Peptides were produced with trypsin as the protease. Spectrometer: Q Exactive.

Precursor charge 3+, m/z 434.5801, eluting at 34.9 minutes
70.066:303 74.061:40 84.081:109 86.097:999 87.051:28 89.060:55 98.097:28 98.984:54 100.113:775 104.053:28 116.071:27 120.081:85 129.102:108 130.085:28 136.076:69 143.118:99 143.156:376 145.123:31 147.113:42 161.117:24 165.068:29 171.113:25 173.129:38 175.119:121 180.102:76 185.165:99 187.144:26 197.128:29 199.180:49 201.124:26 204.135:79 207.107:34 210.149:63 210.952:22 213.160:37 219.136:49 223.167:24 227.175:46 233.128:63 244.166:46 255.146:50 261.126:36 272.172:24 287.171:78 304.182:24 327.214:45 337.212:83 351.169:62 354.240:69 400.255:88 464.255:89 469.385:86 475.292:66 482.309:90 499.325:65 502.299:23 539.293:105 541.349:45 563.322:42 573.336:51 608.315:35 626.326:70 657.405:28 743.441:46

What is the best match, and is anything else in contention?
{"GLRPDSIVLM[+15.9949]GK": "99%"}

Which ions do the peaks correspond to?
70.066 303 P immonium
74.061 40 y1²⁺
84.081 109 K-NH3 immonium
86.097 999 L/I immonium
87.051 28 unassigned
89.060 55 unassigned
98.097 28 unassigned
98.984 54 unassigned
100.113 775 unassigned
104.053 28 M immonium
116.071 27 unassigned
120.081 85 unassigned
129.102 108 y1-H2O
130.085 28 y1-NH3
136.076 69 unassigned
143.118 99 a2
143.156 376 unassigned
145.123 31 unassigned
147.113 42 y1
161.117 24 unassigned
165.068 29 unassigned
171.113 25 b2
173.129 38 unassigned
175.119 121 unassigned
180.102 76 unassigned
185.165 99 unassigned
187.144 26 unassigned
197.128 29 unassigned
199.180 49 unassigned
201.124 26 unassigned
204.135 79 y2
207.107 34 unassigned
210.149 63 unassigned
210.952 22 unassigned
213.160 37 unassigned
219.136 49 unassigned
223.167 24 unassigned
227.175 46 unassigned
233.128 63 unassigned
244.166 46 unassigned
255.146 50 unassigned
261.126 36 unassigned
272.172 24 unassigned
287.171 78 y3-CH4SO
304.182 24 unassigned
327.214 45 b3
337.212 83 unassigned
351.169 62 y3
354.240 69 unassigned
400.255 88 y4-CH4SO
464.255 89 y4
469.385 86 unassigned
475.292 66 unassigned
482.309 90 unassigned
499.325 65 y5-CH4SO
502.299 23 unassigned
539.293 105 b5
541.349 45 unassigned
563.322 42 y5
573.336 51 unassigned
608.315 35 b6-H2O
626.326 70 b6
657.405 28 unassigned
743.441 46 unassigned